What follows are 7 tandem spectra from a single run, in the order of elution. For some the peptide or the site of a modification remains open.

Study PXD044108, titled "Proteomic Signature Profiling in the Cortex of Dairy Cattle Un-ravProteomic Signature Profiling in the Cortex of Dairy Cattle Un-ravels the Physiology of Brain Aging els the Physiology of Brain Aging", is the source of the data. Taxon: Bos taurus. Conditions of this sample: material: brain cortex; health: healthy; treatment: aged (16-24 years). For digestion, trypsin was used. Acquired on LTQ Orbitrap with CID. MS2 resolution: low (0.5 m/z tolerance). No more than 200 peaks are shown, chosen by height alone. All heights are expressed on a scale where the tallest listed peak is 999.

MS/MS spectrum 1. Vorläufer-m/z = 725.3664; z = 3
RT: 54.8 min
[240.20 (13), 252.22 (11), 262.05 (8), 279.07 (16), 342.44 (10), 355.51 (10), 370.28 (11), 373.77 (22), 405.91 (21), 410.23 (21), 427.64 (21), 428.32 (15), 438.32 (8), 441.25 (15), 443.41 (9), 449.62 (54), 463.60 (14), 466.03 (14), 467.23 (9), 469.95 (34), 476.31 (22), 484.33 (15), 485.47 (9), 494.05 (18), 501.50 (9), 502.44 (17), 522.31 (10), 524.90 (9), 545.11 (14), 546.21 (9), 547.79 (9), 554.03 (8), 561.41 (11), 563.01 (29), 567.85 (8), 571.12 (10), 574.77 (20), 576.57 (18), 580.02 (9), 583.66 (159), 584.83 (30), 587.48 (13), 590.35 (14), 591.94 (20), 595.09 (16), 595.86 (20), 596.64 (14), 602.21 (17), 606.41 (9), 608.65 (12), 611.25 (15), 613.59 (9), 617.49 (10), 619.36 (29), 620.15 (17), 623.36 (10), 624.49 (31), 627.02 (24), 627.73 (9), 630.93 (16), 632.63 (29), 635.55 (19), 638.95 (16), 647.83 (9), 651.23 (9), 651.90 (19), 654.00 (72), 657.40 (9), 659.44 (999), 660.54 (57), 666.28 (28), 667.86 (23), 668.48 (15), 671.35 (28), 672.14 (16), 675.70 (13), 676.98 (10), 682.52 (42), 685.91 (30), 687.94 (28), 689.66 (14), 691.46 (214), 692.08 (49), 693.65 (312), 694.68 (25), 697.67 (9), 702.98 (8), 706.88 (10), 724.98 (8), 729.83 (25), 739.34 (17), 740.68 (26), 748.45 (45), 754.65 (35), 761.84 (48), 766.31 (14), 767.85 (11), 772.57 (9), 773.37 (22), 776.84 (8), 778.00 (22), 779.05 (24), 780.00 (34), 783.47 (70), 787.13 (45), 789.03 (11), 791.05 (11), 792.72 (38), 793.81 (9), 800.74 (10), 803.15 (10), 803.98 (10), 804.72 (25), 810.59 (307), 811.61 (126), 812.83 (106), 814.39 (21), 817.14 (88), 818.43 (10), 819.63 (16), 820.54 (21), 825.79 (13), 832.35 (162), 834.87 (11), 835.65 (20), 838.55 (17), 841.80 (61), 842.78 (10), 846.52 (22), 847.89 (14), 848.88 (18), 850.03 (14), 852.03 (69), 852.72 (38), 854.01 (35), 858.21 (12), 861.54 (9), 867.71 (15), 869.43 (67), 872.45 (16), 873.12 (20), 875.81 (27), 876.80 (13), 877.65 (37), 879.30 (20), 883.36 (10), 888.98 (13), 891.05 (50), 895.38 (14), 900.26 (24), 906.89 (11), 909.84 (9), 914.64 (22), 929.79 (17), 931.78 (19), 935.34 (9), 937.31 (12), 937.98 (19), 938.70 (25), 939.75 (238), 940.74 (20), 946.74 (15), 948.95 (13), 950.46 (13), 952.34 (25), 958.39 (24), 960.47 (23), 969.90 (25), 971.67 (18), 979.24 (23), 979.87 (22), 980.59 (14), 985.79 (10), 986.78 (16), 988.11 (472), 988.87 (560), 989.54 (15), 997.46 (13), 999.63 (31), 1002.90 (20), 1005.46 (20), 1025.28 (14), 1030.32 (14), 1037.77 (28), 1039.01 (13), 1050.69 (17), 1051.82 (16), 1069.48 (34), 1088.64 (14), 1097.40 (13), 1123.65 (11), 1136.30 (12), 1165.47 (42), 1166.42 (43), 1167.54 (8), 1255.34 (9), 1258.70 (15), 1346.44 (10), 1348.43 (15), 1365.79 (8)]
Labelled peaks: 810.59 (y8), 783.47 (y16^2+), 891.05 (y18^2+ +SQ), 939.75 (y19^2+ +P), 988.11 (y20^2+ +P), 659.44 (y20^3+), 832.35 (b9-18), 811.61 (y8 isotope)
Match: TPPPSQGKGAEGQKPGFGYGGR at M+1 - 98%
Matched intensity: 33% | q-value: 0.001 | Residues whose order the peaks leave open: T1-P2, S5-Q6, G7-K14, P15-R22

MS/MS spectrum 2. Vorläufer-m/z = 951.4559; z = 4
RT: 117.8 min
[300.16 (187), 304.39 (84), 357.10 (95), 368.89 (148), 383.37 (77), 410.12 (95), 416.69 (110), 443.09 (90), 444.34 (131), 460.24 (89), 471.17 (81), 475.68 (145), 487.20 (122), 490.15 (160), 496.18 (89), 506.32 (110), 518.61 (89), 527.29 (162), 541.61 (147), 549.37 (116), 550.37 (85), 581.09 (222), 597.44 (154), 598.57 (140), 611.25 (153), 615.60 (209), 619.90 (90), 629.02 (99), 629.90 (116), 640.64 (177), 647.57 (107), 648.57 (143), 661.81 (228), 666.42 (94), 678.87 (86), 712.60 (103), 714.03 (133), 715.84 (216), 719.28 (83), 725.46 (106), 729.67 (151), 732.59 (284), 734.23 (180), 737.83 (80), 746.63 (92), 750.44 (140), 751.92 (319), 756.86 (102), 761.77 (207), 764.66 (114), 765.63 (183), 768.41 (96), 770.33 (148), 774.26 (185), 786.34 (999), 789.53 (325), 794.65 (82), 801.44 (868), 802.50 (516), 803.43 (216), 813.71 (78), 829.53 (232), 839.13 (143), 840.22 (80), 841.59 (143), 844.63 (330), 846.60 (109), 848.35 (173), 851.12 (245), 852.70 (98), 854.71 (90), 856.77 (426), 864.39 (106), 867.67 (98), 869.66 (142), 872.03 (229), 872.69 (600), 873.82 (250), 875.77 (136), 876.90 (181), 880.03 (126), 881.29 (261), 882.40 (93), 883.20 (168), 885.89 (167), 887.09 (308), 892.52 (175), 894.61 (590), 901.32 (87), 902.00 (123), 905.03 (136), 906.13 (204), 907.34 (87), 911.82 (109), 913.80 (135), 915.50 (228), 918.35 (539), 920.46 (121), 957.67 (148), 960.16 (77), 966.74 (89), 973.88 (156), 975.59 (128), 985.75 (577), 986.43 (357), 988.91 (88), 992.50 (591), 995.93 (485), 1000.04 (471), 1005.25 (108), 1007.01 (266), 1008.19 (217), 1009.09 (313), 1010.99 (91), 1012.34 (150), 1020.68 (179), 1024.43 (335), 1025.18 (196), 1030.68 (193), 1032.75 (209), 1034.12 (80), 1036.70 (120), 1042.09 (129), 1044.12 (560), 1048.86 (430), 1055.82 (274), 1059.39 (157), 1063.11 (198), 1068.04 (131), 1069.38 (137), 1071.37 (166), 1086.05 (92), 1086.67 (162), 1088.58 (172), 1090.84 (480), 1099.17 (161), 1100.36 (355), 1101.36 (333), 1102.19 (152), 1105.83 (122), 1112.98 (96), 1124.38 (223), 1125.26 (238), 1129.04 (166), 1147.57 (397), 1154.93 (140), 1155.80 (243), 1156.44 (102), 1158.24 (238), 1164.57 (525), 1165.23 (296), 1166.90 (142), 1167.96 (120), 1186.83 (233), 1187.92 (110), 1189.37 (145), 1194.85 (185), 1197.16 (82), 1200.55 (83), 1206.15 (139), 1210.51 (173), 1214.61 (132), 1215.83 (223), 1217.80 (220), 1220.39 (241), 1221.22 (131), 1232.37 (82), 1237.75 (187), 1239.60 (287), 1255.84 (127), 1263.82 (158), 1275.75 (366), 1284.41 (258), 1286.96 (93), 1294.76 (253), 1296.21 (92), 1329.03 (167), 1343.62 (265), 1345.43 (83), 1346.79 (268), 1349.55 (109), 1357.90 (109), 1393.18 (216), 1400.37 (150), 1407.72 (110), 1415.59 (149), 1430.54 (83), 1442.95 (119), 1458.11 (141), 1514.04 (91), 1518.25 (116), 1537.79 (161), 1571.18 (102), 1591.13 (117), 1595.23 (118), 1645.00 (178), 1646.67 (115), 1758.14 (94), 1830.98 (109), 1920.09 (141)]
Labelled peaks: 615.60 (y5), 801.44 (y7 +SV), 872.69 (y8 +A), 985.75 (y9 +L), 1237.75 (y11 +HD), 1294.76 (y12 +G), 1044.12 (y19^2+), 1048.86 (y27^3+), 789.53 (b7), 975.59 (b8 +W), 1088.58 (b9 +I), 1217.80 (b10 +E), 1346.79 (b11 +E), 1059.39 (b18^2+), 894.61 (y16^2+ or b15^2+), 802.50 (y7 isotope), 873.82 (y8 isotope)
Match: DADETKEWIEEKNQALN[Deamidated]TDNYGHDLASVQALQR - 45%; else DADETKEWIEEKNQALNTDNYGHDLASVQALQR at M+1 - 35%; else DADETKEWIEEKN[Deamidated]QALNTDNYGHDLASVQALQR - 5%; else DADETKEWIEEKNQALNTDN[Deamidated]YGHDLASVQALQR - 5%

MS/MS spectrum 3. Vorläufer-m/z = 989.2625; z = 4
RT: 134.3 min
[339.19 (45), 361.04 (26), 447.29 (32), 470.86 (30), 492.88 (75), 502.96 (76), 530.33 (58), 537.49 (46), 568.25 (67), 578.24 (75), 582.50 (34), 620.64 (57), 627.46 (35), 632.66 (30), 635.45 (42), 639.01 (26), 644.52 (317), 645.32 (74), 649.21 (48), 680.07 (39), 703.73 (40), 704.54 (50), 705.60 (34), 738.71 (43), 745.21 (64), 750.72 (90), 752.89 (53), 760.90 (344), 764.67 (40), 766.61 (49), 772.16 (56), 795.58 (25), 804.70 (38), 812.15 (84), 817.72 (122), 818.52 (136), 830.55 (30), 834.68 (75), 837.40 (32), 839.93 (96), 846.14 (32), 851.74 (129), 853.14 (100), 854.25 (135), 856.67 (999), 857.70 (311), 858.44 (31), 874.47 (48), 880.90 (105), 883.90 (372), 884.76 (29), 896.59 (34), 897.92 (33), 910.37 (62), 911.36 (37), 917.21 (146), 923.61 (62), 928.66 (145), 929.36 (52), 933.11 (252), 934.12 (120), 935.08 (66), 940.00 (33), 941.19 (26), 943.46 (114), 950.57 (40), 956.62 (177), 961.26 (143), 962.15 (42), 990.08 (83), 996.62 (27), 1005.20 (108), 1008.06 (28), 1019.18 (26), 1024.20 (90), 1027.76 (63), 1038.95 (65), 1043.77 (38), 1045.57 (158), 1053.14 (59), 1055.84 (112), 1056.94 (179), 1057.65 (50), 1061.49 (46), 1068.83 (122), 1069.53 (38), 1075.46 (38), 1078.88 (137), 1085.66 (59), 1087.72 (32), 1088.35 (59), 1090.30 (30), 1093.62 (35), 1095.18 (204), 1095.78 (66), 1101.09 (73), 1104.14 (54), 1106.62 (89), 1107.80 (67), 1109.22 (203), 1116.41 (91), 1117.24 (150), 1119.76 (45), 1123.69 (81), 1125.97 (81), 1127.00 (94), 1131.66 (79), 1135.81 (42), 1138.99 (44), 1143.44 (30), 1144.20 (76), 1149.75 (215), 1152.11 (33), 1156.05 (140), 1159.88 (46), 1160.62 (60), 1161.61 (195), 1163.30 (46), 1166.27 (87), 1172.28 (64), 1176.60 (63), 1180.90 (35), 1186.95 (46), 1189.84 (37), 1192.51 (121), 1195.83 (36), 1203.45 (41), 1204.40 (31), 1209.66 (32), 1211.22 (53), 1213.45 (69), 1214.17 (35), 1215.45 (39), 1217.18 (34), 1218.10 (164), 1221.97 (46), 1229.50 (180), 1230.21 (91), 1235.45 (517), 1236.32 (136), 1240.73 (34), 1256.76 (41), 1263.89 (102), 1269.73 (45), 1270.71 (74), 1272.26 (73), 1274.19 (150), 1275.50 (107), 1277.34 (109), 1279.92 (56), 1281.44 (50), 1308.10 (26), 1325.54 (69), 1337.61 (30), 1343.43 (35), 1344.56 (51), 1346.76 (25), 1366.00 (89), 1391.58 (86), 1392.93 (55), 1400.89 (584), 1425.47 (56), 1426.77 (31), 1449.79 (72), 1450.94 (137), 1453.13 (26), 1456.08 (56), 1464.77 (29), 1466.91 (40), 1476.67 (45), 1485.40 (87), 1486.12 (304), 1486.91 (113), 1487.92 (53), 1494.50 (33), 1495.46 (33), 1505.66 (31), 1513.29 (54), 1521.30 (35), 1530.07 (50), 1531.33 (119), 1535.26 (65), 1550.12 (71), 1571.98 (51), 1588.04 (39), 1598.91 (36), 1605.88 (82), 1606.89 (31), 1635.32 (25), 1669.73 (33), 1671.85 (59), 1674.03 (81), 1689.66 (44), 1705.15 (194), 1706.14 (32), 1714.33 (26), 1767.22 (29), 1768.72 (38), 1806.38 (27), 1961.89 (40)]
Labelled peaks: 644.52 (y6), 856.67 (y8 +PD), 1055.84 (y10 +AK), 1400.89 (y13 +MDV), 1530.07 (y14 +E), 883.90 (y16^2+ +HV), 933.11 (y17^2+ +V), 750.72 (y20^3+ +QQQ), 812.15 (y22^3+ +LA), 1235.45 (y32^3+), 1263.89 (b10), 1392.93 (b11 +E), 760.90 (b12^2+ +Q), 817.72 (b13^2+ +L), 1705.15 (b14 +A), 853.14 (b14^2+), 917.21 (b15^2+ +Q), 1277.34 (b21^2+), 1485.40 (b25^2+), 1116.41 (y20-18^2+), 1391.58 (b23-18^2+), 1605.88 (a13), 857.70 (y8 isotope), 1706.14 (b14 isotope)
Match: IHEEEVRELQEQLAQQQVHVEMDVAKPDLTAALR at M+1 - 25%; else IHEEEVRELQEQLAQ[Deamidated]QQVHVEMDVAKPDLTAALR - 15%; else IHEEEVRELQEQLAQQQ[Deamidated]VHVEMDVAKPDLTAALR - 15%; else IHEEEVRELQEQLAQQ[Deamidated]QVHVEMDVAKPDLTAALR - 15%; else another sequence or form - 30%

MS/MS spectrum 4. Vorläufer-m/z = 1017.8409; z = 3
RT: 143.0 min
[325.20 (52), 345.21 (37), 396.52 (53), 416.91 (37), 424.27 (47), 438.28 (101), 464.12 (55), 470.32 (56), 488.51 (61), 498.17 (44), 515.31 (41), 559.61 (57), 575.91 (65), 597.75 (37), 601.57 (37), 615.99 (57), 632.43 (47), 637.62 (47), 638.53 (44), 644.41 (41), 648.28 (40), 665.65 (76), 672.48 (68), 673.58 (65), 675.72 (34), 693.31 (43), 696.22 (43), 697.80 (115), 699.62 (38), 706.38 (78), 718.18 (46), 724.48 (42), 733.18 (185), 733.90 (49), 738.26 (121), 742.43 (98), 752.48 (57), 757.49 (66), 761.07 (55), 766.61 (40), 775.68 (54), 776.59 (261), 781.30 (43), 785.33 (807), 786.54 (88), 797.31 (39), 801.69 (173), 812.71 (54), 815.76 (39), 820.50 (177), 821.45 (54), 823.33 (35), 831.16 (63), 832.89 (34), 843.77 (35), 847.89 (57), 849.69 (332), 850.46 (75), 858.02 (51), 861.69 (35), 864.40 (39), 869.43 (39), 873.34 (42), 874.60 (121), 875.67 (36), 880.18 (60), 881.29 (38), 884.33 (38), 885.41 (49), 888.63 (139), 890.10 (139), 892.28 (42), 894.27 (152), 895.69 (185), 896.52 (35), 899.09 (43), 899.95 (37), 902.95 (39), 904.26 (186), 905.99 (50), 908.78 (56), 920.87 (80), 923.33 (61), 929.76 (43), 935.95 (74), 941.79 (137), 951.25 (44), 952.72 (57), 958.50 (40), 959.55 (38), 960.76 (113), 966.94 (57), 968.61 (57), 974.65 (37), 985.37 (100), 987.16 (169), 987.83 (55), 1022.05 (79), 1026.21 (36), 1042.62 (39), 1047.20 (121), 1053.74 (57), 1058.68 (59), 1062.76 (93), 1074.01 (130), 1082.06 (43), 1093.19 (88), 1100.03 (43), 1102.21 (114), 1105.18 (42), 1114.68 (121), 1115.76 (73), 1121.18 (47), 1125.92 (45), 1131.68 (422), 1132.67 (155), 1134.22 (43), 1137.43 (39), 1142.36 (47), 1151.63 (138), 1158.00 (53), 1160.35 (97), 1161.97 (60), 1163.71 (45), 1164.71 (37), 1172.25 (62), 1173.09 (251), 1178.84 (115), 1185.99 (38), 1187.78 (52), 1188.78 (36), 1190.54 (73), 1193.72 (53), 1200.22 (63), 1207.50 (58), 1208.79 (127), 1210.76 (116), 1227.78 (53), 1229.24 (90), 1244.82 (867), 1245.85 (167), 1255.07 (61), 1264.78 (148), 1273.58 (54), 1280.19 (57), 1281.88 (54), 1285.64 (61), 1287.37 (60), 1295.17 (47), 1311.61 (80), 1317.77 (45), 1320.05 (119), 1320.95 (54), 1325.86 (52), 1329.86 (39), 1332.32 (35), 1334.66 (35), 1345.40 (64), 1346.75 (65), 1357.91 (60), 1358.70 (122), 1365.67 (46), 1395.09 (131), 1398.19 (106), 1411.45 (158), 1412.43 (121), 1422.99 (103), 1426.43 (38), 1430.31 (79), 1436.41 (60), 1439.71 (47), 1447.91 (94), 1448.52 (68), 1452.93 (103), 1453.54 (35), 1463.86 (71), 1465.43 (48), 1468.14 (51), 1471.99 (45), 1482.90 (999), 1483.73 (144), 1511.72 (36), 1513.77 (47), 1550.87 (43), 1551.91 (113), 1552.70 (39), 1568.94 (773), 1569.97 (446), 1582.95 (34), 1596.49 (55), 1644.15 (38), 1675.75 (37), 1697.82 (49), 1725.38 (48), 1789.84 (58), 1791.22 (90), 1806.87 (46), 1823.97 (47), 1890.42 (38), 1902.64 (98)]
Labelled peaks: 488.51 (y4), 601.57 (y5 +L), 672.48 (y6 +A), 801.69 (y7 +E), 888.63 (y8 +S), 1131.68 (y10 +EN), 1244.82 (y11 +L), 1357.91 (y12 +I), 785.33 (y14^2+ +PN[Deamidated]), 1102.21 (y21^2+), 1151.63 (y22^2+ +V), 1208.79 (y23^2+ +N), 849.69 (b8), 1264.78 (b13), 1482.90 (b15 +FA), 1114.68 (y10-17), 776.59 (y14-18^2+), 1093.19 (y21-18^2+), 733.18 (b15-18^2+), 895.69 (b18-18^2+), 1115.76 (y10-17 isotope), 1245.85 (y11 isotope), 1483.73 (b15 isotope)
Match: YGKDATNVGDEGGFAPN[Deamidated]ILENSEALELVK - 60%; else YGKDATN[Deamidated]VGDEGGFAPNILENSEALELVK - 10%; else YGKDATNVGDEGGFAPNILEN[Deamidated]SEALELVK - 5%; else another sequence or form - 25%
Too few site-determining ions to place the modification firmly.

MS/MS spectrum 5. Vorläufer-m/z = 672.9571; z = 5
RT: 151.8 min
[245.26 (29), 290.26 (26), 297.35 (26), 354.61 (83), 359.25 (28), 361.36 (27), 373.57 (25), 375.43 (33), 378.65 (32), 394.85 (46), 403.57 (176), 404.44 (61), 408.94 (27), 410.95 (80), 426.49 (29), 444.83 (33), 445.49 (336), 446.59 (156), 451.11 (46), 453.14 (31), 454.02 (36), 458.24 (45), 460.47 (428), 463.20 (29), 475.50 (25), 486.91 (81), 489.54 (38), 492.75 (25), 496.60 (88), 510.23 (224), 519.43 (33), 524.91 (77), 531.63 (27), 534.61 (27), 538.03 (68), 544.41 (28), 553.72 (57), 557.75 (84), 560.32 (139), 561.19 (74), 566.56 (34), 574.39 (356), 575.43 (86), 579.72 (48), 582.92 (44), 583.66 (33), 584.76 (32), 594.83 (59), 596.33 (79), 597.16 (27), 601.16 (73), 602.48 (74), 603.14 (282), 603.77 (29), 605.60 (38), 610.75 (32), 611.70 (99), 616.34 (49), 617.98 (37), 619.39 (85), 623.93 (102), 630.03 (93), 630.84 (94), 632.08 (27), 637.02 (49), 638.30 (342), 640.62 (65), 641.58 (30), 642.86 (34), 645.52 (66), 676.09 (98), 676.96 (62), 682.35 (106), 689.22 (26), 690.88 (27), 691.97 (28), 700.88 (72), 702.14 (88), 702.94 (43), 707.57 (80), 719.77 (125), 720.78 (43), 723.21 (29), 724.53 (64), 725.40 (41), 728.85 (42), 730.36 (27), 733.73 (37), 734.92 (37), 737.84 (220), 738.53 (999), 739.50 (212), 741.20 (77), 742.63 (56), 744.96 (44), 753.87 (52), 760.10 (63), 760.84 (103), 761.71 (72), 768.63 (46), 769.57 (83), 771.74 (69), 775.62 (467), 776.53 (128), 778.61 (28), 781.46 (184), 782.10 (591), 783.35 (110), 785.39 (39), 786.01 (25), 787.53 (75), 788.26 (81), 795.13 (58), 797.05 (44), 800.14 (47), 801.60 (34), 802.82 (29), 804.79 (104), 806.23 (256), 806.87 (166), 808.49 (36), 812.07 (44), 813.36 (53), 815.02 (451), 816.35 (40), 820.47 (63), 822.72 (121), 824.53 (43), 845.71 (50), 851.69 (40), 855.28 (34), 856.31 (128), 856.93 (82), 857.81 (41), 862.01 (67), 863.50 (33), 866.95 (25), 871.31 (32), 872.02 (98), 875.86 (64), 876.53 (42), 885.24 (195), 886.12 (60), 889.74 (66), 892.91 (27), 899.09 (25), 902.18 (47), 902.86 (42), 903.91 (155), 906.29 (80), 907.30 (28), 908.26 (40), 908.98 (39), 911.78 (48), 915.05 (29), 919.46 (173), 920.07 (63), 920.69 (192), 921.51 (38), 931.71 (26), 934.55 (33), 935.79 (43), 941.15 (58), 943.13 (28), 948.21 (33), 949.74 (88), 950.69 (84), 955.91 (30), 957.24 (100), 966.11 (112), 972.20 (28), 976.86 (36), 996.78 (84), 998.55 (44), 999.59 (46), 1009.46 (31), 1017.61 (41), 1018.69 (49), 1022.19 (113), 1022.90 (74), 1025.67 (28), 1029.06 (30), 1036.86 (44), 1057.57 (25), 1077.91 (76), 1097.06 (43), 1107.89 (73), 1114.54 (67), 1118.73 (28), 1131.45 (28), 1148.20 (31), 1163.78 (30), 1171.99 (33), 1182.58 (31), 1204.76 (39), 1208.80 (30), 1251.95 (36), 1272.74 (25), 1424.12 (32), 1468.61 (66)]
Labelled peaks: 445.49 (y5), 560.32 (y6 +D), 702.14 (y14^2+), 906.29 (y18^2+), 638.30 (y19^3+ +T), 1022.19 (y20^2+ +M), 719.77 (y21^3+ +L), 738.53 (y22^3+ +G), 966.11 (y28^3+), 919.46 (b8), 460.47 (b8^2+), 1018.69 (b9 +V), 574.39 (b10^2+ +E), 603.14 (b11^2+ +G), 775.62 (b14^2+ +LMT), 630.03 (b17^3+ +TVH), 806.23 (y16^2+ or b7)
Match: VIHDHFGIVEGLMTTVHAITATQKTVDGPSGK at M+1 - 80%; else VIHDHFGIVEGLMTTVHAITATQ[Deamidated]KTVDGPSGK - 5%; else another sequence or form - 15%
The 1 Da shift has two readings: isotope or deamidation.

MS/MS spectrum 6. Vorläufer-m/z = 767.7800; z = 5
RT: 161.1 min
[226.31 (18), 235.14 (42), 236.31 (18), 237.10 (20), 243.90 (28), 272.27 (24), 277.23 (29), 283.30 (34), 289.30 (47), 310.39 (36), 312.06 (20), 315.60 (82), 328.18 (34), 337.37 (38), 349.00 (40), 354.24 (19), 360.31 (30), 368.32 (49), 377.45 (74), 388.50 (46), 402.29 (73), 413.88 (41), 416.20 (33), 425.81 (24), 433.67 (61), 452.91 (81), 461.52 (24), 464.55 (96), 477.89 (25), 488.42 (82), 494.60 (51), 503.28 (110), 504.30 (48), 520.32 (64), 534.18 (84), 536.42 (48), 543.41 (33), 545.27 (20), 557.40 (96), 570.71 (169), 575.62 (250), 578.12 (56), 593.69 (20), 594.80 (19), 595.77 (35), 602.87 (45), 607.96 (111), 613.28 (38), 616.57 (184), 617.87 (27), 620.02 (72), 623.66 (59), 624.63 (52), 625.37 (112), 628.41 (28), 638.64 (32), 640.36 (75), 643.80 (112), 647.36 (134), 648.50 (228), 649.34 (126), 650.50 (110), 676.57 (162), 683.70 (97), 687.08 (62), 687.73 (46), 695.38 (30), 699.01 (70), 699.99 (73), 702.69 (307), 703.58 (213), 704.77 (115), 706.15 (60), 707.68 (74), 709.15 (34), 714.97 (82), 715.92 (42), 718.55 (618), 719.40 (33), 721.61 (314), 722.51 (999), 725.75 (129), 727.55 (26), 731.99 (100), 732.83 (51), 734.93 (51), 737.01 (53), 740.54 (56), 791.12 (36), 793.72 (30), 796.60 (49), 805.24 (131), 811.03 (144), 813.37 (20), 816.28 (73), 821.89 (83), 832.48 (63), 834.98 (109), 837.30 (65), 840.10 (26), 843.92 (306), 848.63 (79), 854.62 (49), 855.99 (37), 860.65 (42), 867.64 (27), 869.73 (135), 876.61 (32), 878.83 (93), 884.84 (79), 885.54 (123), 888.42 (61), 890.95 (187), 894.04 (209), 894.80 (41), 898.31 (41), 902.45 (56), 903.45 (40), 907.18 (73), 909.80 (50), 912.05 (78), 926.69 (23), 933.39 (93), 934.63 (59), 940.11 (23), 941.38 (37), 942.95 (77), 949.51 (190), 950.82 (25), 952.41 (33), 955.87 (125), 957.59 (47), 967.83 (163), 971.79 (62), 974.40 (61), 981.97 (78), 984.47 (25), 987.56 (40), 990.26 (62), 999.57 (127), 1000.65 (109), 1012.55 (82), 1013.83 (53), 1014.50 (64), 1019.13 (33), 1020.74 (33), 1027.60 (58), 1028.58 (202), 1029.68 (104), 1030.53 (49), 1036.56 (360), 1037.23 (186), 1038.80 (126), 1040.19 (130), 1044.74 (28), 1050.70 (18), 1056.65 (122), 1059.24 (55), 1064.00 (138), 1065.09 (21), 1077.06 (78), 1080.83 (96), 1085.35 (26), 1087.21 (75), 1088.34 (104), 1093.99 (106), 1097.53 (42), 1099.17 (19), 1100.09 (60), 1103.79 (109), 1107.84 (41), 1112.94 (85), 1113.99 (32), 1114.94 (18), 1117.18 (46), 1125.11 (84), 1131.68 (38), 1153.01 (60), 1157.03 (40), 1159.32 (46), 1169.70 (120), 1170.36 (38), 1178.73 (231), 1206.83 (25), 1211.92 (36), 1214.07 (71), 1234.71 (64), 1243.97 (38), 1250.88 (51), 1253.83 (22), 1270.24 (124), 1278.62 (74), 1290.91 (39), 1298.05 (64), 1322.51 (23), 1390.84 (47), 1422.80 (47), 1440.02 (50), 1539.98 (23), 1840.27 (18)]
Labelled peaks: 402.29 (y3 +NLR), 503.28 (y4 +T), 616.57 (y5 +I), 1038.80 (y9), 648.50 (y11^2+ +KE), 805.24 (y14^2+ +EAI), 1040.19 (y18^2+), 999.57 (b8), 821.89 (b13^2+), 1064.00 (b17^2+), 1270.24 (b21^2+), 504.30 (y4 isotope)
Match: NDPHLC[Carbamidomethyl]DFIETHYLNEQVEAIKELGDHITNLR at M+1 - 70%; else NDPHLC[Carbamidomethyl]DFIETHYLN[Deamidated]EQVEAIKELGDHITNLR - 10%; else N[Deamidated]DPHLC[Carbamidomethyl]DFIETHYLNEQVEAIKELGDHITNLR - 5%; else another sequence or form - 15%

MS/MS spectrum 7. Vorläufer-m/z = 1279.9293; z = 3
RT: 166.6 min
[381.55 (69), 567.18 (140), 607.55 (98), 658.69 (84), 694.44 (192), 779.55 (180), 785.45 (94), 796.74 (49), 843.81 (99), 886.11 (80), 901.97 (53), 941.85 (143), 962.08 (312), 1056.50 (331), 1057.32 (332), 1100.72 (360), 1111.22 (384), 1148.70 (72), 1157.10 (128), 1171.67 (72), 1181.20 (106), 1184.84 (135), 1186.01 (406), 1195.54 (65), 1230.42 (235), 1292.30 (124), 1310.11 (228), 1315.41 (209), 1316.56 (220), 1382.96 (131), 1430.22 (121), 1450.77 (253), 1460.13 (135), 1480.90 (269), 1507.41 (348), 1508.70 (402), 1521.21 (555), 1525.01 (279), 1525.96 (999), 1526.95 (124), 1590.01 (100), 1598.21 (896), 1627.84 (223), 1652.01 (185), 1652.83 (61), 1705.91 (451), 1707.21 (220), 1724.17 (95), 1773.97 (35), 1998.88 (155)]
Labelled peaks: 567.18 (y4), 1056.50 (y8), 1184.84 (y9 +Q), 1315.41 (y10 +M), 658.69 (y10^2+), 1525.96 (y12 +PI), 1057.32 (y16^2+), 1521.21 (y24^2+), 1598.21 (y26^2+ +PG), 1705.91 (y28^2+ +DT), 1480.90 (b14), 1998.88 (b18), 1157.10 (b20^2+ +WQ), 1508.70 (y12-17), 1526.95 (y12 isotope)
Match: LTVIDTPGFGDHINN[Deamidated]ENC[Carbamidomethyl]WQPIMQFINDQYEK - 35%; else LTVIDTPGFGDHIN[Deamidated]NENC[Carbamidomethyl]WQPIMQFINDQYEK - 25%; else LTVIDTPGFGDHINNEN[Deamidated]C[Carbamidomethyl]WQPIMQFINDQYEK - 20%; else another sequence or form - 20%
Too few site-determining ions to place the modification firmly.